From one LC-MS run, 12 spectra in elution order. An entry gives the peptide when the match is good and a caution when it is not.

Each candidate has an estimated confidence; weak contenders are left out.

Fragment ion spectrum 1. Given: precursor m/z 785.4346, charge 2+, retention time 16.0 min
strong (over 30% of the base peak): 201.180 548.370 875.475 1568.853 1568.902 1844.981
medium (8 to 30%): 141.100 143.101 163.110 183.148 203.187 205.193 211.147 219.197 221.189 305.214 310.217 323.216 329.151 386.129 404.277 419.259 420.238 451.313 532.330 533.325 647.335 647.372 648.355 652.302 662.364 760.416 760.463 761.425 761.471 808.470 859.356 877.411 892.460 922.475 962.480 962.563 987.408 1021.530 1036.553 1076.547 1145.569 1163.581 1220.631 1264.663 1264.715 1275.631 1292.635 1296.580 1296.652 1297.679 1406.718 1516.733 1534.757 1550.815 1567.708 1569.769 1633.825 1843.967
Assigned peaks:
ion	m/z
y2	548.370
b4	761.425
b1	420.238
b6	1021.530
y1	451.313
b3	662.364
b2	533.325
y4	808.470
y6	1036.553
b5	892.460
Rank 1: [+304.2054]-DIEVMEPK[+304.2054] with an M+1 precursor, 99%
PTMs: an iTRAQ 8-plex tag on the N-terminus and an iTRAQ 8-plex tag on K8
Formula: C55[13C]14H117N15[15N]2O21S
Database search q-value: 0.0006
Source protein: 26S proteasome non-ATPase regulatory subunit 2 homolog (Ahy_A03g015199, A0A445E060)

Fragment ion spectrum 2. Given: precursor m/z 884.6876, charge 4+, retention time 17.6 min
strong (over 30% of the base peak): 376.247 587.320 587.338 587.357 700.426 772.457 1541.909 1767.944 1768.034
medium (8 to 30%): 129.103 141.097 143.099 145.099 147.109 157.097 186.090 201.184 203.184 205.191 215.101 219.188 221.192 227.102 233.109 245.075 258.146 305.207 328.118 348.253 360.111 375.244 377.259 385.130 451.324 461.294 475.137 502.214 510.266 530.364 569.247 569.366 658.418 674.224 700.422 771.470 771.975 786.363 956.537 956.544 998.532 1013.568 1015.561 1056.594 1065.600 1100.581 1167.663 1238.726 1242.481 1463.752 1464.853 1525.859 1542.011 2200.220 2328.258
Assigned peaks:
ion	m/z
b1	376.247
b4	700.426
b3	587.338
b7	956.544
b10^2	771.975
b8	1013.568
int. SVA	258.146
b5	771.470
b16-NH3^2	1056.594
b17	2200.220
b18	2328.258
y5-H2O	502.214
y2	233.109
b15^2	1015.561
int. AGPK[+304.2054]	658.418
int. PNLAN	510.266
a1	348.253
y2-H2O	215.101
Rank 1: [+304.2054]-APNLANAGPK[+304.2054]PESSSVAQDDEDVDETGVD, 90%
PTMs: an iTRAQ 8-plex tag on the N-terminus and an iTRAQ 8-plex tag on K10
Formula: C133[13C]14H235N39[15N]2O59
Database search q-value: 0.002

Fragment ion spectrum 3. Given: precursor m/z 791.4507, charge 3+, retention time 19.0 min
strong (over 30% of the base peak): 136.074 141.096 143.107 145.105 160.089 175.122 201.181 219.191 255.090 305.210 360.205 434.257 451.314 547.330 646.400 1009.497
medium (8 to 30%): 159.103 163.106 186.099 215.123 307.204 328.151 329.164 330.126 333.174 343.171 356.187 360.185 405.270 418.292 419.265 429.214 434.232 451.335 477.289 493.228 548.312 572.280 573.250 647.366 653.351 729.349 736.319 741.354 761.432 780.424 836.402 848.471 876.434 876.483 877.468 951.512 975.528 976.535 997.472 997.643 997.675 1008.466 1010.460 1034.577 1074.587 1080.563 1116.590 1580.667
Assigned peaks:
ion	m/z
b1	434.257
y1	451.314
b2	547.330
cleaved tag	305.210
b3	646.400
b7	1074.587
b4	761.432
b6	975.528
y4	997.675
Rank 1: [+304.2054]-ELVDDVVEGN[+0.9840]GGK[+304.2054]K[+304.2054], 55% or [+304.2054]-ELVDDVVEGNGGK[+304.2054]K[+304.2054] with an M+1 precursor, 30%
The extra dalton could be deamidation or an isotope peak.
Source protein: Uncharacterized protein (Ahy_A04g017068, A0A445D9V5)

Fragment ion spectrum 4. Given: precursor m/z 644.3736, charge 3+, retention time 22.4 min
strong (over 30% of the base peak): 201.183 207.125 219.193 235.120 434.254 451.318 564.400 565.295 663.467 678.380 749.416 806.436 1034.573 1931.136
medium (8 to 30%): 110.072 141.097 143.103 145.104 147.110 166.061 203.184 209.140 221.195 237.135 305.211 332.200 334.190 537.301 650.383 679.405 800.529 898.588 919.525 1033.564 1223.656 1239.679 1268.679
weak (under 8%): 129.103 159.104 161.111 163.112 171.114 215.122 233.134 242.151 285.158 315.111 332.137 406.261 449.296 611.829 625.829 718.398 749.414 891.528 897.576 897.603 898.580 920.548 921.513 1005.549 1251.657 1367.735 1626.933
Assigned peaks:
ion	m/z
b1	434.254
b2	565.295
b5	806.436
y2	564.400
y1	451.318
b3	678.380
b7+i	1034.573
int. PH	235.120
y3	663.467
b4	749.416
int. PH-CO	207.125
imm H	110.072
y4	800.529
b7	1033.564
b6	919.525
a3	650.383
a2	537.301
int. HV-CO	209.140
int. PHV	334.190
y5+i	898.588
cleaved tag	305.211
int. HV	237.135
y5+i	898.580
y5^2	449.296
a6	891.528
a1	406.261
int. GLN	285.158
y5	897.576
b9-NH3^2	625.829
int. IAG	242.151
int. GL	171.114
Rank 1: [+304.2054]-EMIAGLNPHVIK[+304.2054] with an M+1 precursor, 85%
PTMs: an iTRAQ 8-plex tag on the N-terminus and an iTRAQ 8-plex tag on K12
Formula: C73[13C]14H148N22[15N]2O22S

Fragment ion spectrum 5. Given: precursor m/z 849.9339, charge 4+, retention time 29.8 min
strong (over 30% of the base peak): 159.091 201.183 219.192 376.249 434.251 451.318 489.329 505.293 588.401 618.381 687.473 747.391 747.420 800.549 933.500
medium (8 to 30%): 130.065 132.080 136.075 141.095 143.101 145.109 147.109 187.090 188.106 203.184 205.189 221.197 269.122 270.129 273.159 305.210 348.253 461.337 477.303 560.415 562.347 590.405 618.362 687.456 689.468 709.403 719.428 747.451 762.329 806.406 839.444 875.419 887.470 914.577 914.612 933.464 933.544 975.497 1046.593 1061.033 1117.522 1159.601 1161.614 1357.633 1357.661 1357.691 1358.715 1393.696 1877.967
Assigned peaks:
ion	m/z
b4	747.420
b1	434.251
imm W	159.091
b2	505.293
y1	451.318
b5	933.500
b3	618.381
imm Y	136.075
a4	719.428
b7	1161.614
y2-H2O	562.347
y3	709.403
y8^2	839.444
a2	477.303
b6	1046.593
Rank 1: [+304.2054]-EALEWLDDNQTVEK[+304.2054]EDYEEK[+304.2054] with an M+1 precursor, 50% or [+304.2054]-EALEWLDDN[+0.9840]QTVEK[+304.2054]EDYEEK[+304.2054], 35% or [+304.2054]-EALEWLDDNQ[+0.9840]TVEK[+304.2054]EDYEEK[+304.2054], 10%
The extra dalton could be deamidation or an isotope peak.

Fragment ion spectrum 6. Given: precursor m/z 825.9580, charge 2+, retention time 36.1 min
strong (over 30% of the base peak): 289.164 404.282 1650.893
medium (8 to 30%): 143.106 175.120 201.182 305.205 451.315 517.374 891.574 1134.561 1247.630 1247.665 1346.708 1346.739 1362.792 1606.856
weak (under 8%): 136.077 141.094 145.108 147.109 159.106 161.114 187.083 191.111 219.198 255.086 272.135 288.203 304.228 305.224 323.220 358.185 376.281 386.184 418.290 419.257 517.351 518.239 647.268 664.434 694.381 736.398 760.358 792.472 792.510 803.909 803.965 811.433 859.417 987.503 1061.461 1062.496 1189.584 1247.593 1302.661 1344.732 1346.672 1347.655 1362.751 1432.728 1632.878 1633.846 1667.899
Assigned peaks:
ion	m/z
y2	289.164
b1	404.282
y10	1247.630
b2	517.374
y1	175.120
y9	1134.561
b5	891.574
y2-NH3	272.135
y5	647.268
b9	1362.751
a1	376.281
y6	760.358
y7	859.417
b3	664.434
y8	987.503
y4	518.239
b9-H2O	1344.732
Rank 1: [+304.2054]-VIFQVIENN[+0.9840]NR, 95%
PTMs: an iTRAQ 8-plex tag on the N-terminus and deamidation on N9
Formula: C66[13C]7H119N20[15N]O22
Source protein: Bet v I/Major latex protein domain-containing protein (Ahy_B08g090253, A0A444XZU9)

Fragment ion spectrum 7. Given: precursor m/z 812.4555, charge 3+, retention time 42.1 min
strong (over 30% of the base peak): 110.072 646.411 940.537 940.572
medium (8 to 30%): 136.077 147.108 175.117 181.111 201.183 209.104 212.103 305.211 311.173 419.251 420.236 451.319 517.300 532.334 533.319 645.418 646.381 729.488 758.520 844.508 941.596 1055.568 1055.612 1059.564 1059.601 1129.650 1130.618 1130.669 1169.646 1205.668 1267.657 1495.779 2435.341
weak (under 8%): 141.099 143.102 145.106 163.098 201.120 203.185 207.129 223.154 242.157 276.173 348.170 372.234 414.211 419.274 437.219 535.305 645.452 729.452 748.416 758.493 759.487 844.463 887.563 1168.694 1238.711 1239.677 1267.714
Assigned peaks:
ion	m/z
y8	940.572
imm H	110.072
b3	646.411
p	2435.341
b1	420.236
y9	1055.568
b2	533.319
b7	1059.601
b8	1130.618
y1	175.117
b11	1495.779
y4	517.300
cleaved tag	305.211
b4	759.487
y6	729.452
b11^2	748.416
b5	887.563
b9	1267.714
Rank 1: [+304.2054]-N[+0.9840]LILQGDAHIDPNVLQLTR, 95%
PTMs: an iTRAQ 8-plex tag on the N-terminus and deamidation on N1
Formula: C100[13C]7H179N30[15N]O33

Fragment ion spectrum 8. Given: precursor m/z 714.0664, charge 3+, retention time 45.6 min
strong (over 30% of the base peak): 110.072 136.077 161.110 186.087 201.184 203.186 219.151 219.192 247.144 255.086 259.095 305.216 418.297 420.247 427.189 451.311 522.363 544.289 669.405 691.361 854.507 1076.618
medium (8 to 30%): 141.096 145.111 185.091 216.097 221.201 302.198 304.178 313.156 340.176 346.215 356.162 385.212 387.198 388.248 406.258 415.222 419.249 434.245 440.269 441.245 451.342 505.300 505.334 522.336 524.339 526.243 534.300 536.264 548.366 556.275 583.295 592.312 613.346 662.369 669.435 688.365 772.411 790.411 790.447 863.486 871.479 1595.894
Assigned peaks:
ion	m/z
y1	451.311
a2	219.151
b2	247.144
y5	854.507
y2	522.363
cleaved tag	305.216
int. ASG	216.097
y2-NH3	505.334
b9-H2O	772.411
y5-NH3^2	419.249
b9	790.411
y3	669.435
b3	346.215
b10-H2O	871.479
Rank 1: VFVSAASGAVGQLVGQFAK[+304.2054], 90%
PTMs: an iTRAQ 8-plex tag on K19
Formula: C91[13C]7H158N25[15N]O27
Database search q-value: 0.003

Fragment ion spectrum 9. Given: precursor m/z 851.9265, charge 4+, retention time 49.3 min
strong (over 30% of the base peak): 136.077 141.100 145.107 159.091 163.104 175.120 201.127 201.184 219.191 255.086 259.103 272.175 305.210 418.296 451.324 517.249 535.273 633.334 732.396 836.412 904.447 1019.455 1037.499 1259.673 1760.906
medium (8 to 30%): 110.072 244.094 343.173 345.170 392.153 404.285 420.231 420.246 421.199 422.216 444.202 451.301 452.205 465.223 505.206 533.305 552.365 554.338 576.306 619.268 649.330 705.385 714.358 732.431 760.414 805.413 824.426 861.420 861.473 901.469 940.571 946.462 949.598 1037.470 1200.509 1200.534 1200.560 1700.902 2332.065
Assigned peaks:
ion	m/z
y6	633.334
imm Y	136.077
y1	175.120
b2-H2O	517.249
b7	1037.499
b2	535.273
y12	1259.673
y7	732.396
b5	836.412
imm H	110.072
y8-H2O^2	422.216
b4	705.385
y5	576.306
b8	1200.560
b19	2332.065
b1	420.246
Rank 1: [+304.2054]-N[+0.9840]DLGMSNYPMVPGHEVVGEVLEVGSNVTR, 90%
PTMs: an iTRAQ 8-plex tag on the N-terminus and deamidation on N1
Formula: C139[13C]7H234N39[15N]O49S2
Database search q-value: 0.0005

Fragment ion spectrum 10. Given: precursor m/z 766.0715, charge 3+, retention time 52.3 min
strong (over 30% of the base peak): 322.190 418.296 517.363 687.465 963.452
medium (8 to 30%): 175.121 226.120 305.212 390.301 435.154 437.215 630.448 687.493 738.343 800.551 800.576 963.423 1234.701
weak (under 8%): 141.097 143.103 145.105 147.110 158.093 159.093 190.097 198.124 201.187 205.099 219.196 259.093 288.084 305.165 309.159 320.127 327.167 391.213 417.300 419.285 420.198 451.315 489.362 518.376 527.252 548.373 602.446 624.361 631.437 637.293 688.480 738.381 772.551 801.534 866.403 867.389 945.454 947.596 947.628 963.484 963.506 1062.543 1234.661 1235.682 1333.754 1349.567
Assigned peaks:
ion	m/z
y2	322.190
b1	418.296
y8	963.452
b2	517.363
b4	687.465
b5	800.551
b3	630.448
b9	1234.701
int. PQ	226.120
y1	175.121
y6	738.343
int. FGDD	435.154
y3	437.215
cleaved tag	305.212
a1	390.301
y2-NH3	305.165
int. PQT	327.167
y5	637.293
int. FGD	320.127
a2	489.362
b6	947.628
y1-NH3	158.093
int. PQ-CO	198.124
int. GDD	288.084
y7	866.403
a3	602.446
b10	1333.754
y9	1062.543
y8-H2O	945.454
Rank 1: [+304.2054]-IVIGLFGDDVPQTAEN[+0.9840]FR, 99%
PTMs: an iTRAQ 8-plex tag on the N-terminus and deamidation on N16
Formula: C97[13C]7H162N25[15N]O32
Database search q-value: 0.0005

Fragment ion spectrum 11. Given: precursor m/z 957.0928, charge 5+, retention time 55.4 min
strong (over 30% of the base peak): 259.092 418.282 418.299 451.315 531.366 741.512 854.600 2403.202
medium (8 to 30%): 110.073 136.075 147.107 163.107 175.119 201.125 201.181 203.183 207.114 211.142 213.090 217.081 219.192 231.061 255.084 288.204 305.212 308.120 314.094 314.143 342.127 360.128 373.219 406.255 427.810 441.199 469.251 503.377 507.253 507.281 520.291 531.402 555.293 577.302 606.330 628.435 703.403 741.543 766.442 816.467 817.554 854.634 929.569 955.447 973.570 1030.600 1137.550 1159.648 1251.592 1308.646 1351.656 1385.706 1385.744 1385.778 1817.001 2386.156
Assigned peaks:
ion	m/z
b4	741.512
b1	418.299
b5	854.600
y18	2403.202
imm Y	136.075
y4	817.554
y1	175.119
y18-NH3	2386.156
cleaved tag	305.212
y21^2	1351.656
y17^2	1137.550
b3	628.435
a2	503.377
b14-H2O	1817.001
Rank 1: [+304.2054]-LIPILLSNMAYADDDESLVEAEEEGSQPDRDQDLK[+304.2054]PR with an M+1 precursor, 65% or [+304.2054]-LIPILLSN[+0.9840]MAYADDDESLVEAEEEGSQPDRDQDLK[+304.2054]PR, 15%
The extra dalton could be deamidation or an isotope peak.

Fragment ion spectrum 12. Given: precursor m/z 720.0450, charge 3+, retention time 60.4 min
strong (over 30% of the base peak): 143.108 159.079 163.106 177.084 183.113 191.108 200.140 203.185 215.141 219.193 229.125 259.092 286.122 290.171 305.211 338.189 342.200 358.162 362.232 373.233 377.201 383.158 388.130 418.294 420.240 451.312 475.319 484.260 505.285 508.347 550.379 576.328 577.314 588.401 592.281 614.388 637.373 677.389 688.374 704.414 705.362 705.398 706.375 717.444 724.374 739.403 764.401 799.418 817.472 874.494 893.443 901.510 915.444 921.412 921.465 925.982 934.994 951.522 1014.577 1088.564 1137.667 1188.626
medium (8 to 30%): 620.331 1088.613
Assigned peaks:
ion	m/z
b11^2	706.375
y2	177.084
b6	874.494
y3	290.171
cleaved tag	305.211
b2	505.285
b16-H2O^2	925.982
b16^2	934.994
y2-H2O	159.079
b5	817.472
b3	576.328
Rank 1: [+304.2054]-AEAQIGVDVHSALN[+0.9840]SALTG, 45% or [+304.2054]-AEAQIGVDVHSALNSALTG with an M+1 precursor, 5%
The extra dalton could be deamidation or an isotope peak.

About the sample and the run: The sample analysed here came from Arachis hypogaea. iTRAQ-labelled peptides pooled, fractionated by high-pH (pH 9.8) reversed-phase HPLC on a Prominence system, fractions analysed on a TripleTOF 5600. The sample: run type: fraction series; material: shell; extract: high-pH reversed-phase peptide fraction; itraq channels: mixed treatment conditions. Digestion of the proteins employed trypsin. The instrument used was TripleTOF 5600.